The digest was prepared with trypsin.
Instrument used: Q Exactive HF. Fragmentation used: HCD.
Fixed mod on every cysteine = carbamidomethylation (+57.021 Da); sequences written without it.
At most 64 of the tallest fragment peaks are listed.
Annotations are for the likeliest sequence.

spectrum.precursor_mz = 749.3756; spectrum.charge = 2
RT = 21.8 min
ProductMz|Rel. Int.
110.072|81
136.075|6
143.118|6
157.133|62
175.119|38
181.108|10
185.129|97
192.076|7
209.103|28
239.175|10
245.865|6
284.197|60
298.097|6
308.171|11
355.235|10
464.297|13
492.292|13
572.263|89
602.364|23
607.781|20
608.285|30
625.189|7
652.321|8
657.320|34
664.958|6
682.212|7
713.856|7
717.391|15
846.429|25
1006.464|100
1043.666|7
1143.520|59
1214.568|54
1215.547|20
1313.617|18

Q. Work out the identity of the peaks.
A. y1 at 175.119 | y5 at 602.364 | y6 at 717.391 | y7 at 846.429 | y8 at 1006.464 | y9 at 1143.520 | y9++ at 572.263 | y10 at 1214.568 | y10++ at 607.781 | y11 at 1313.617 | y11++ at 657.320 | y12++ at 713.856 | b2 at 185.129 | b3 at 284.197 | b4 at 355.235 | b5 at 492.292 | b6 at 652.321 | a2 at 157.133 | a5 at 464.297 | AH-CO internal at 181.108 | AH internal at 209.103 | HC internal at 298.097 | VAH internal at 308.171 | imm. H at 110.072 | y10++ 13C at 608.285

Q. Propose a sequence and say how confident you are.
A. {"AIVAHCEDNSLIR": 0.99}

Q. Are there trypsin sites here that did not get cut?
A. There are none.

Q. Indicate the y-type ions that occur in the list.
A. y1, y5, y6, y7, y8, y9, y10, y11 and y12.

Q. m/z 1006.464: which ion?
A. m/z 1006.464 is assigned as y8, that is, the last 8 residues (CEDNSLIR), charge 1+.